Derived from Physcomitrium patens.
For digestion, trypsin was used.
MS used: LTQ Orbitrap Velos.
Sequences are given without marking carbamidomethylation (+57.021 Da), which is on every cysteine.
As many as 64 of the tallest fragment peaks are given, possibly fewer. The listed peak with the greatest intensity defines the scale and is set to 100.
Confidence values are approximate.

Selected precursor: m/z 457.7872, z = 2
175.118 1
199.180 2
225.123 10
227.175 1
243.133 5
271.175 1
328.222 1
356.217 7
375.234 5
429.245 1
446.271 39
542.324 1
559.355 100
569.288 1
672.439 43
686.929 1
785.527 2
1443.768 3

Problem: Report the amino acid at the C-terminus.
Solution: It is arginine (R).

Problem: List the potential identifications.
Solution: (ac)-SLLIASLR (very strong, 99%)

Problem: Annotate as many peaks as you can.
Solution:
mz,ion
175.12,y1
199.18,internal LL-CO
225.12,b2-H2O
227.18,internal LL
243.13,b2
271.18,y2-NH3
328.22,a3
356.22,b3
375.23,y3
429.25,y4-NH3
446.27,y4
542.32,y5-NH3
559.36,y5
672.44,y6
785.53,y7